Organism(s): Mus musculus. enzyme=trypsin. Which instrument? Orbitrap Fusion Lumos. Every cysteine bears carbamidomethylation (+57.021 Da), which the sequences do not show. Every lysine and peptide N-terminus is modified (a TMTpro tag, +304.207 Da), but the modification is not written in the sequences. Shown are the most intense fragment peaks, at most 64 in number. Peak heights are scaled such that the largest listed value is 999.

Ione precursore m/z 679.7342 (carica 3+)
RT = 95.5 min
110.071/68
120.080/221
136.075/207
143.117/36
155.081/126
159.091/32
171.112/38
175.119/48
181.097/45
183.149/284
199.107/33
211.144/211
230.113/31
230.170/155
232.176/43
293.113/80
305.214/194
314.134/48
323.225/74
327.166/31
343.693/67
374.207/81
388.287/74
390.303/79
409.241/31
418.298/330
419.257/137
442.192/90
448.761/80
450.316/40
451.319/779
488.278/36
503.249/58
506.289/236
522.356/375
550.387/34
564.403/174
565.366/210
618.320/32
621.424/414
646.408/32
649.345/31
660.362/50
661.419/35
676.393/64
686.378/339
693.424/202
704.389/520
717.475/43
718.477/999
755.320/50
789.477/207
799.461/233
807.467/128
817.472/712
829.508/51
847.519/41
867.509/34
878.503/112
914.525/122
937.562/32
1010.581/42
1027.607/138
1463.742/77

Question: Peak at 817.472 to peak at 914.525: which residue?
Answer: Gap: 97.053 | Match: proline (P) | Residue mass: 97.053

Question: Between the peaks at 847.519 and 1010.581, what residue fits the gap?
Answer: The gap equals 163.062 and corresponds to tyrosine (Y), which has a residue mass of 163.063.

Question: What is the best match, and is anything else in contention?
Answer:
#1 NSPTLPIYEPGLK (99%)

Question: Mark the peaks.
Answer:
451.319: y1
564.403: y2
621.424: y3
718.477: y4
847.519: y5
1010.581: y6
419.257: b1
506.289: b2
704.389: b4
817.472: b5
914.525: b6
1027.607: b7
829.508: y5-H2O
488.278: b2-H2O
686.378: b4-H2O
799.461: b5-H2O
676.393: a4
789.477: a5
143.117: int(GL-CO)
155.081: int(PG)
171.112: int(GL)
181.097: int(PT-H2O)
183.149: int(LP-CO)
199.107: int(PT)
211.144: int(LP)
293.113: int(YE)
374.207: int(PIY)
409.241: int(PTLP)
503.249: int(PIYE)
136.075: immonium Y
305.214: whole tag